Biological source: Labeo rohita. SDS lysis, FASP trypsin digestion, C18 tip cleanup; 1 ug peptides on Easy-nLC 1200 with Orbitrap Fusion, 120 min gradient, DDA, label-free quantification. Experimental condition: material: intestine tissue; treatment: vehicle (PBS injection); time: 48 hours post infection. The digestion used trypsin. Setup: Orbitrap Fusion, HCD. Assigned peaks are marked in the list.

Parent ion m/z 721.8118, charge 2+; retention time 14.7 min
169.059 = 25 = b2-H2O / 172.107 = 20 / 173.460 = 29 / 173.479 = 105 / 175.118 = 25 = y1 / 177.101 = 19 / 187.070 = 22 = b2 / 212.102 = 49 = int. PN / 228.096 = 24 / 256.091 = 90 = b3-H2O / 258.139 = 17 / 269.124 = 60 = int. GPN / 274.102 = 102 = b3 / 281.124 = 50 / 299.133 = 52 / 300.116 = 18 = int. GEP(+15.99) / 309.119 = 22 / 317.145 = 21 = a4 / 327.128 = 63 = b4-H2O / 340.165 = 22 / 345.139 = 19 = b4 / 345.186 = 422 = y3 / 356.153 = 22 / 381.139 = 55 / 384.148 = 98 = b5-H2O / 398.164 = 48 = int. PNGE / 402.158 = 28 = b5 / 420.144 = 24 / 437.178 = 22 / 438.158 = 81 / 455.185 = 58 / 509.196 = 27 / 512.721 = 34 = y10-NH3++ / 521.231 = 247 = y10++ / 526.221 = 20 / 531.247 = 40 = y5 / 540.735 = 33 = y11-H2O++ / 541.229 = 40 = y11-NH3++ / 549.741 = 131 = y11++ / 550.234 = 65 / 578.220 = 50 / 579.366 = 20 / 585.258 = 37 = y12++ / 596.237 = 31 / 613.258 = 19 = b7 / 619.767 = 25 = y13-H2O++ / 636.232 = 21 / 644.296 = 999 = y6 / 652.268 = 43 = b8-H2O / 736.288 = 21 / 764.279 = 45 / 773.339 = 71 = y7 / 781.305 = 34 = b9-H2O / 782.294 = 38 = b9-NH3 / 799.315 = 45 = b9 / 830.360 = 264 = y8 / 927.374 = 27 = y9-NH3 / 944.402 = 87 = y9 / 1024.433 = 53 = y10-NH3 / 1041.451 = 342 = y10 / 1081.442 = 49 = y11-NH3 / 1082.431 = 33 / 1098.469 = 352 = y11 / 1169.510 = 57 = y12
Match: EGSAGPNGEP(+15.99)GEP(+15.99)GR
How sure: 0.75
Could also be: none of these (0.25)
Neutral mass: 1441.609 Da